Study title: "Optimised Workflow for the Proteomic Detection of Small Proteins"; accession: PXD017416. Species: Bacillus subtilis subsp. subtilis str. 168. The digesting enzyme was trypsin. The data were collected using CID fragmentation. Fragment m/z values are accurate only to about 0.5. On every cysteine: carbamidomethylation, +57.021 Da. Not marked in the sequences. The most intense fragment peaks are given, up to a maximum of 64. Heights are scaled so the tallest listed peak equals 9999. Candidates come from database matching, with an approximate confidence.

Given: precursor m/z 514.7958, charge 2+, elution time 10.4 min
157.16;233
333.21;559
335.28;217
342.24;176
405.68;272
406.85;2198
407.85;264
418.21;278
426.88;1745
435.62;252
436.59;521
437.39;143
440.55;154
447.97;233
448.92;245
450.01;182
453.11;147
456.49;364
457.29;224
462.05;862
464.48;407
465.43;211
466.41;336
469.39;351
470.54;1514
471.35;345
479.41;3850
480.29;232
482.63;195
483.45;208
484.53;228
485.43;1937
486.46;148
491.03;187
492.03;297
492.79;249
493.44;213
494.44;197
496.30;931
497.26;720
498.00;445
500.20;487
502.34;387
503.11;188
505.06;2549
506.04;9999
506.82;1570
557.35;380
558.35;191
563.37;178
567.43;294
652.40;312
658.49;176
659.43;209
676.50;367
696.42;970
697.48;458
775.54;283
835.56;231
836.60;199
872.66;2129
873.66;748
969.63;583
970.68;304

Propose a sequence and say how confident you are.
RPVITERSA (prob. 99%)

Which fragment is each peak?
506.04 prec-H2O++ | 872.66 y8 | 426.88 b7++ | 470.54 b8++ | 696.42 b6 | 462.05 y4 | 873.66 y8 M+1 | 333.21 y3 | 697.48 b6 M+1 | 676.50 y6 | 466.41 b4 | 567.43 b5 | 775.54 y7 | 835.56 b7-NH3 | 335.28 b3-H2O | 659.43 y6-NH3